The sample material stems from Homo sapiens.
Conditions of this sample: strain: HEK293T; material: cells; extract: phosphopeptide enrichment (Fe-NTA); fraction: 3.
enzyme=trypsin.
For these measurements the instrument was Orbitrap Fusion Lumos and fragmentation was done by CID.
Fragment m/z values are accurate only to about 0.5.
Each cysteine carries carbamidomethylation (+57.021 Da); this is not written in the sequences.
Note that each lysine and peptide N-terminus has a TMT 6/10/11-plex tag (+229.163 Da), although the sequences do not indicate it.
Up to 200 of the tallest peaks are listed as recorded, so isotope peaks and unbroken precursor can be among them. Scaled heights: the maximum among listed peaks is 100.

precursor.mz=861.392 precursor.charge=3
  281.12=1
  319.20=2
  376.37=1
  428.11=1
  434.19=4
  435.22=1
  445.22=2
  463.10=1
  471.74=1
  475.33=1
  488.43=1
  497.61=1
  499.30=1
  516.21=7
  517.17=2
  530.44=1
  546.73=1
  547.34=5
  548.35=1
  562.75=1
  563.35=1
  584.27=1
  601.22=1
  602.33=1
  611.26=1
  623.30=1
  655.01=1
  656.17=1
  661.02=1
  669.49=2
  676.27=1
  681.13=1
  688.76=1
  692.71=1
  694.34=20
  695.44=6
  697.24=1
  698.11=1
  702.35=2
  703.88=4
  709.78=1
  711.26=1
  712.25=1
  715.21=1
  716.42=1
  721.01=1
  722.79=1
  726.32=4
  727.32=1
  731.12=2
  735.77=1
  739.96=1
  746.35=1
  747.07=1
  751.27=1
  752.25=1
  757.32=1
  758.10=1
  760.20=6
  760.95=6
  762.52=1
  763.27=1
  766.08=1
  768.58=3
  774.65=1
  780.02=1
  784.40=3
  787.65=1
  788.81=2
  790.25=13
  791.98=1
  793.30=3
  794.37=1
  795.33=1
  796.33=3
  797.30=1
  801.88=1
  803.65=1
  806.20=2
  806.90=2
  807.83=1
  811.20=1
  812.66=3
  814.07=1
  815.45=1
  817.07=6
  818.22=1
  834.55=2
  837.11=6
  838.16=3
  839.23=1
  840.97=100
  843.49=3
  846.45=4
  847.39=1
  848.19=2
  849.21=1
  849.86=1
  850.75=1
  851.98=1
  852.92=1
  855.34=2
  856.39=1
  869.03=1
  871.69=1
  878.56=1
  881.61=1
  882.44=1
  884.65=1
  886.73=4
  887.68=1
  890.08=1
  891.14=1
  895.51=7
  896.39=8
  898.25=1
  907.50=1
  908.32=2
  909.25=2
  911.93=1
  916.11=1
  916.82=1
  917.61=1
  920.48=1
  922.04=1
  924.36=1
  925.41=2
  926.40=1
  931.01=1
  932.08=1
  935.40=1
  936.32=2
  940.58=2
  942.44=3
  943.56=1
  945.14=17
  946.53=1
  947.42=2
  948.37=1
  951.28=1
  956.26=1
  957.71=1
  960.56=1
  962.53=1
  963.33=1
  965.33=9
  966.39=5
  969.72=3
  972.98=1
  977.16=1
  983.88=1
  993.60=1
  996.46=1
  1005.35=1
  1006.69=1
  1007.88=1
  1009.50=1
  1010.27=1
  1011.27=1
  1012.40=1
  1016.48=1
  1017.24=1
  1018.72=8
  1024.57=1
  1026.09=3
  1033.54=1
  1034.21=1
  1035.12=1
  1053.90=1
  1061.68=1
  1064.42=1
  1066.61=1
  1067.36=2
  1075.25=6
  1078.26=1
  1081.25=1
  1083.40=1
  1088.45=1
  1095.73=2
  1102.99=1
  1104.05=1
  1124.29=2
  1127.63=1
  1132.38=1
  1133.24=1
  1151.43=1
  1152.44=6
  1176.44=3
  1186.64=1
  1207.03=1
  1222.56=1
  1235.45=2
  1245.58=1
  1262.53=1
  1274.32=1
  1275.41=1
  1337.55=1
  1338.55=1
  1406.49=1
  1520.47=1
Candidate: SQAPLESS[Phospho]LDS[Phospho]LGDVFLDSGR, moderate; or SQAPLES[Phospho]SLDS[Phospho]LGDVFLDSGR, very low
Protein match: Nuclear mitotic apparatus protein 1 (NUMA1, Q14980); Species: Homo sapiens
Peak annotations, taking the likeliest candidate:
319.20  y3
434.19  y4
435.22  y4 isotope
516.21  b3
517.17  b3 isotope
547.34  y5
548.35  y5 isotope
694.34  y6
695.44  y6 isotope
703.88  b11-H3PO4 2+
726.32  b5
727.32  b5 isotope
793.30  y7
794.37  y7 isotope
846.45  b14-H3PO4 2+
895.51  b14 2+
908.32  y8
942.44  b7
943.56  b7 isotope
945.14  b15 2+
965.33  y9
966.39  y9 isotope
969.72  b16-H3PO4 2+
1018.72  b16 2+
1026.09  b17-H3PO4 2+